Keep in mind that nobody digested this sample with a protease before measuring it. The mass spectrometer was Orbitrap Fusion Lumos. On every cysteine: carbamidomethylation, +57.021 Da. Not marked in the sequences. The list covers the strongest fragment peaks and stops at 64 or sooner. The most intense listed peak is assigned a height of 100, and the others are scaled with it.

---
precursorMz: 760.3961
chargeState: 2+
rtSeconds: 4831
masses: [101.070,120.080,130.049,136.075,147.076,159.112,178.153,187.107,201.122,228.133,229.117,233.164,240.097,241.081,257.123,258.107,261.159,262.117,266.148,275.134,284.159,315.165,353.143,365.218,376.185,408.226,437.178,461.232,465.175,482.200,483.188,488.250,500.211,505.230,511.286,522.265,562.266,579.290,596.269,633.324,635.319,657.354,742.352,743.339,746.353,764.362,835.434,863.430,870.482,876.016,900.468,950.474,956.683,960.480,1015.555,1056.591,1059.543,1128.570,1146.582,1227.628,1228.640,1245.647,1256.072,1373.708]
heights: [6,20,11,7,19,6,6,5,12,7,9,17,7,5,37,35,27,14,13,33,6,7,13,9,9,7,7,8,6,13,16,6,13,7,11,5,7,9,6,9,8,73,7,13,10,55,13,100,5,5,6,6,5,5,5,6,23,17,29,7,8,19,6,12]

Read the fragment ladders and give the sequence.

The precursor, m/z 760.3961 with charge state 2+, has neutral mass 1518.778 Da.

The y series goes from the C-terminus, and its starting value is water plus a proton (19.018):
y1 147.076: +128.058 = Q
y2 275.134: +128.058 = Q
y(n) 461.232: +186.098 = a mass that would fit W, or S + V
y(n) 657.354: +196.122 = a mass that would fit P + V
y(n) 1015.555: +358.201 = a gap of unknown composition
Delta mass, final y ion to intact peptide (MH+): 504.23 = a gap of unknown composition

For the b series, read from the N-terminus and start from a proton (1.007):
b2 229.117: +228.110 = a mass that would fit D + L/I, or E + V, or M + P
b3 376.185: +147.068 = F
b4 505.230: +129.045 = E
b5 633.324: +128.094 = K
b6 764.362: +131.038 = M
b7 863.430: +99.068 = V
b8 960.480: +97.050 = P
b9 1059.543: +99.063 = V
b10 1146.582: +87.039 = S
b11 1245.647: +99.065 = V
b12 1373.708: +128.061 = Q
MH+ - H2O - last b ion: 128.07 = Q

What the steps support is [gap 228.110]FEKMVPVSVQQ; they leave the rest open.

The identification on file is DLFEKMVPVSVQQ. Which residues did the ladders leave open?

The gap of 228.110 is DL, calculated 228.111.
Its calculated mass is 1518.775 Da, and the precursor gives 1518.778.

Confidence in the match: firm, 99%
Fragment assignments: {"y1": 147.076, "y2": 275.134, "y4": 461.232, "y6": 657.354, "y9": 1015.555, "b2": 229.117, "b3": 376.185, "b4": 505.230, "b5": 633.324, "b6": 764.362, "b7": 863.430, "b8": 960.480, "b9": 1059.543, "b10": 1146.582, "b11": 1245.647, "b12": 1373.708, "y1-NH3": 130.049, "y2-H2O": 257.123, "y2-NH3": 258.107, "b6-H2O": 746.353, "b10-H2O": 1128.570, "a2": 201.122, "a7": 835.434, "int(VS-CO)": 159.112, "int(VS)": 187.107, "int(VQ)": 228.133, "int(LF-CO)": 233.164, "int(LF)": 261.159, "int(PVS-H2O)": 266.148, "int(PVS)": 284.159, "int(SVQ)": 315.165, "int(EKMV)": 488.250, "int(PVSVQ)": 511.286, "Q immonium": 101.070, "F immonium": 120.080}